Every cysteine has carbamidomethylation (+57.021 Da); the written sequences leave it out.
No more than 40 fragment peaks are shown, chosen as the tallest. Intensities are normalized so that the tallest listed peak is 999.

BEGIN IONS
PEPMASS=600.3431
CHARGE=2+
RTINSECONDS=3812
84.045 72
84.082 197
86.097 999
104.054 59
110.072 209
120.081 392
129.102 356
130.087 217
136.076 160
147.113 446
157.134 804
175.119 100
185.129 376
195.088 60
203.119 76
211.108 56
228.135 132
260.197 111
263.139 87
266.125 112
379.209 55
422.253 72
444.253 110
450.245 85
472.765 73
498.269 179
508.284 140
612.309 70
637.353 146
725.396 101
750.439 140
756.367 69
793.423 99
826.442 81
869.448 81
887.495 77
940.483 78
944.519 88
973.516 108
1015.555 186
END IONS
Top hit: AIAGHLTEFLK (prob. 0.99)
Modified residues: none; Molecular formula: C56H90N14O15; Calculated mass: 1198.6710 Da; Explained intensity: 81%; Cleavages seen: 8 of 10; From protein: Acetyl-CoA hydrolase (Pden_4309, A1BA29); Residues: 238-248; Observed mass: 1198.672 Da; Residues whose order the peaks leave open: A1-I2, T7-E8
Peak identities: 84.045 = imm E-H2O, 84.082 = imm K-NH3, 86.097 = imm L/I, 110.072 = imm H, 120.081 = imm F, 129.102 = y(1)-H2O, 130.087 = y(1)-NH3, 147.113 = y(1), 157.134 = a(2), 185.129 = b(2), 195.088 = internal-GH, 260.197 = y(2), 266.125 = internal-AGH, 379.209 = internal-IAGH, 422.253 = a(5), 444.253 = y(7)++, 450.245 = b(5), 472.765 = y(8)++, 508.284 = y(9)++, 637.353 = y(5), 750.439 = y(6), 793.423 = b(8), 887.495 = y(7), 940.483 = b(9), 944.519 = y(8), 1015.555 = y(9)
Probably co-isolated: INFTLNPPER/2 at m/z 600.82, with 175.119 = y(1), 228.135 = b(2), 498.269 = y(4), 612.309 = y(5), 725.396 = y(6), 826.442 = y(7), 973.516 = y(8)

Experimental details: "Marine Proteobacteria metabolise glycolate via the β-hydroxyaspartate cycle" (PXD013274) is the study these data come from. Species sampled: Paracoccus denitrificans PD1222. Recorded for this sample: strain: PD1222; material: cells; time: mid-exponential phase; extract: SDS lysate, tryptic peptides (SP3). Digestion was done with trypsin. The measurements were made on Q Exactive.